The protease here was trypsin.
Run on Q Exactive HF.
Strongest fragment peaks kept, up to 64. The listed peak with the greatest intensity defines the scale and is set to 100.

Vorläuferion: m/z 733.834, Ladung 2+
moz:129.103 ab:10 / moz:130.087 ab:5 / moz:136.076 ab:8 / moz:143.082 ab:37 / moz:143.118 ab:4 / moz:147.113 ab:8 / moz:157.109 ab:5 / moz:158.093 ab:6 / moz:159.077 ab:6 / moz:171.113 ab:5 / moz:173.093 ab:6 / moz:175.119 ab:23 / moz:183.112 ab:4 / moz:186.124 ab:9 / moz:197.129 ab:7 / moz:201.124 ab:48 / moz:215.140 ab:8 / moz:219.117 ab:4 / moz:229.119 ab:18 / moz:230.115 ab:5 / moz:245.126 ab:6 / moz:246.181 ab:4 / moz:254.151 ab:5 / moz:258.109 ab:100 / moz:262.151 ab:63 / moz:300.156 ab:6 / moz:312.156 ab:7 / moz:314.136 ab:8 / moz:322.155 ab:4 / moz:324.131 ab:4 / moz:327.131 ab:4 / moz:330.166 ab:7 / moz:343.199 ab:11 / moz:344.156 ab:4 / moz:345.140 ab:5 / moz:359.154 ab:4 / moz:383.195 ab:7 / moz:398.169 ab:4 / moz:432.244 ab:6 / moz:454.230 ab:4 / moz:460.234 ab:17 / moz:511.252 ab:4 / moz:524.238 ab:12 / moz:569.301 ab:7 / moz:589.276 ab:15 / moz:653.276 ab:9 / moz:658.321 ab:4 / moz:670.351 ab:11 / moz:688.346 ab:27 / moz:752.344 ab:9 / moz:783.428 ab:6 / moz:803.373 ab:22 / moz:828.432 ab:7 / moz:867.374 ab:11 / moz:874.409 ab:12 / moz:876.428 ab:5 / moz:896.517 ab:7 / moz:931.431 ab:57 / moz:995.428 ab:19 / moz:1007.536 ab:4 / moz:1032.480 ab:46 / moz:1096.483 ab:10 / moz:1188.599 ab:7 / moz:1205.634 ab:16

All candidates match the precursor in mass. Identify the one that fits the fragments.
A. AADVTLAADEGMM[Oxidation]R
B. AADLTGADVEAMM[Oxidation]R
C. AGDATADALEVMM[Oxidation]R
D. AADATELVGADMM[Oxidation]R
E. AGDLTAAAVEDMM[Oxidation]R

It is B, AADLTGADVEAMM[Oxidation]R.

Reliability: fairly high, 85%
Next best: AADLTGADVEAM[Oxidation]MR [very low, 10%]
Peak identities under the best match:
y1+ 175.119
y2+ 322.155
y4+ 524.238
y5+ 653.276
y6+ 752.344
y7+ 867.374
y9+ 995.428
y10+ 1096.483
b2+ 143.082
b3+ 258.109
y1-H2O+ 157.109
y1-NH3+ 158.093
y4-CH4SO+ 460.234
y5-CH4SO+ 589.276
y6-CH4SO+ 688.346
y7-CH4SO+ 803.373
y8-CH4SO+ 874.409
y9-CH4SO+ 931.431
y10-CH4SO+ 1032.480
b5-H2O+ 454.230
b6-H2O+ 511.252
a3+ 230.115
ADL internal 300.156
DLT-H2O internal 312.156
DLT internal 330.166
LTGA internal 343.199
TGAD internal 345.140